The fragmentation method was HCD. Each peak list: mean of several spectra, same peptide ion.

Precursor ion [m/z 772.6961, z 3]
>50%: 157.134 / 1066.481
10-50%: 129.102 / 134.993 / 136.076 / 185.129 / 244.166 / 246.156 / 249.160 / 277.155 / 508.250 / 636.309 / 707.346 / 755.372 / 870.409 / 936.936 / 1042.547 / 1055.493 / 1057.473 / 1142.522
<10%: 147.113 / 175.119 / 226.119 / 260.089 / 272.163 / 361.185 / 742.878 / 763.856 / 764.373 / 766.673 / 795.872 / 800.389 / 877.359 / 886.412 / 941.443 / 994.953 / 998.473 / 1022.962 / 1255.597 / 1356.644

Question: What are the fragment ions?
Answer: y1+ +R at 175.12, y2+ +A at 246.16, y3+ +D at 361.19, y4+ +F at 508.25, y5+ +Q at 636.31, y6+ +A at 707.35, y7+ +Y at 870.41, y8+ +A at 941.44, y9+ +G at 998.47, y10+ +G at 1055.49, y11+ +S at 1142.52, y12+ +L at 1255.60, y13+ +T at 1356.64, y14++ +K at 742.88, y15++ +D at 800.39, y17++ +GD at 886.41, y18++ +T at 936.94, y20++ +GD at 1022.96, y21++ +S at 1066.48, b2+ +AI at 185.13, b3+ +S at 272.16, y21-H2O++ at 1057.47, a2+ at 157.13, a3+ at 244.17, internal-SGD at 260.09, imm(Y) at 136.08

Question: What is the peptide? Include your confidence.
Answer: AISGDTGDDKTLSGGAYAQFDAR (99%)